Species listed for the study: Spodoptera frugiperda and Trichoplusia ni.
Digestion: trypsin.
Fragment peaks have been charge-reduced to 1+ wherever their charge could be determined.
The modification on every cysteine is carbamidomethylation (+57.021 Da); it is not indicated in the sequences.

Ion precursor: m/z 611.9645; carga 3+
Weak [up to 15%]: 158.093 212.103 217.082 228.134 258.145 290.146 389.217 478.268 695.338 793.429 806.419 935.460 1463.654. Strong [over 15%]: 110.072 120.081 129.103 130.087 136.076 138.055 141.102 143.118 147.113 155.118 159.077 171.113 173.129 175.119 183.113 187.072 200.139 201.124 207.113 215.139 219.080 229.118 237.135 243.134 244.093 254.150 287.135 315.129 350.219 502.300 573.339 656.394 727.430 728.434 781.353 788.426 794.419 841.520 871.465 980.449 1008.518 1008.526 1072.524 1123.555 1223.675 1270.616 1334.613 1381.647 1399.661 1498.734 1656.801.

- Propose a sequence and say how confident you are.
  LSAVEFDHM(ox)NTALVDR (0.99)

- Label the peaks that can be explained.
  [(110.072, "Imm-H"), (120.081, "Imm-F"), (158.093, "y1-17"), (173.129, "a2"), (175.119, "y1"), (183.113, "b2-18"), (201.124, "b2"), (254.150, "b3-18"), (258.145, "int. SAV"), (287.135, "int. NTA"), (290.146, "y2"), (389.217, "y3"), (502.300, "y4"), (573.339, "y5"), (788.426, "y7"), (871.465, "y8-64"), (935.460, "y8"), (1008.526, "y9-64"), (1072.524, "y9"), (1123.555, "y10-64"), (1270.616, "y11-64"), (1334.613, "y11"), (1399.661, "y12-64"), (1463.654, "y12"), (1498.734, "y13-64"), (1656.801, "y15-64")]